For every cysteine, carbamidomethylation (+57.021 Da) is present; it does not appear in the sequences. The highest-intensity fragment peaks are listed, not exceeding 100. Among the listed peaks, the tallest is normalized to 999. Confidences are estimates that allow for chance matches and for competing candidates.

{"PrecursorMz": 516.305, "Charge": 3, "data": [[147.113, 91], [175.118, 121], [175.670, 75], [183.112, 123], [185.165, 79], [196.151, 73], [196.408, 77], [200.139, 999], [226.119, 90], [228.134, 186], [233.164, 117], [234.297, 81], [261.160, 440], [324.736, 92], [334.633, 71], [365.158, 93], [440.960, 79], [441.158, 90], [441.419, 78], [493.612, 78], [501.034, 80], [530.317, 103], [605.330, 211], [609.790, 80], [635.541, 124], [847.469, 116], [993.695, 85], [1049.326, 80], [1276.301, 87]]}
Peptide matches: {"NILFVINKPDVFK": "high"}
Mods: none | Molecular formula: C75H119N17O18 | Calculated mass: 1545.8919 Da | Explained intensity: 55% | Bond coverage: 5 of 12 | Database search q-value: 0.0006 | Protein: Nascent polypeptide-associated complex subunit alpha (icd-2, Q86S66) | Species: Caenorhabditis elegans | Precursor neutral mass: 1545.893 Da | Residues whose order the peaks leave open: N1-I2, L3-F4, V5-I6, N7-K8, P9-F12
Fragment ions:
  147.113 y1
  200.139 a2
  228.134 b2
  233.164 int LF-CO
  261.160 int LF
  530.317 y9++
  605.330 y5
  847.469 y7

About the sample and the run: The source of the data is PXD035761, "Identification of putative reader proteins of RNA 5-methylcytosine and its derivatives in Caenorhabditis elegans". The sample material stems from Caenorhabditis elegans. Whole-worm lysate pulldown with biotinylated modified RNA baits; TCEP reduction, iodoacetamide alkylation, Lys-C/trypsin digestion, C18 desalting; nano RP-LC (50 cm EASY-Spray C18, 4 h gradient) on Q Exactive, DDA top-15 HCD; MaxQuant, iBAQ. Conditions of this sample: material: whole worm lysate, RNA bait pulldown; time: gravid adult; medium: NGM plates with E. coli HB101. The protein sample was treated with trypsin for digestion. The instrument used was Q Exactive. Charge deconvolution was applied to those fragments whose charge was readable.